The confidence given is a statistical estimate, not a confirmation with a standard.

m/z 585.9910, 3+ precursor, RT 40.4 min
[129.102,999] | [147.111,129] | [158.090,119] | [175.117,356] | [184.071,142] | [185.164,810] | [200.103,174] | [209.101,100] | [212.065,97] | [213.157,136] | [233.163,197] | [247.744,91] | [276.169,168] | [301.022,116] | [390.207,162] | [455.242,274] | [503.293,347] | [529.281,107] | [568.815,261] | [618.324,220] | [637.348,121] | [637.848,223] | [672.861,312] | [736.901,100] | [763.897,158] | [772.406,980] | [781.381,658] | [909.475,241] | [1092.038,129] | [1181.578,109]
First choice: LVAQAHPRPFTYSIR
ID confidence: probable, 90%
Modifications: none
Precursor mass error: -3.9 ppm
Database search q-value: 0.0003
Source protein: Peptidase M48 domain-containing protein (NITMOv2_1069, A0A0K2G986)
Measured neutral mass: 1754.951 Da
Interpreted peaks: 175.12 [y1], 568.82 [y9²⁺], 637.35 [y10²⁺], 672.86 [y11²⁺], 736.90 [y12²⁺], 772.41 [y13²⁺], 213.16 [b2], 158.09 [y1-NH3], 763.90 [y13-NH3²⁺], 185.16 [a2], 200.10 [int. AQ], 209.10 [int. AH]

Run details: Sample source (organism): Nitrospira moscoviensis. Sample details: run type: fraction series; strain: M-1; genome: NZ_CP011801.1; material: cells; medium: NOB mineral salts medium with nitrite; setting: membrane bioreactor, steady state; extract: soluble protein fraction, high pH reversed-phase fractionated; fraction: high pH fraction 6. Protease used: trypsin. For these measurements the instrument was Q Exactive.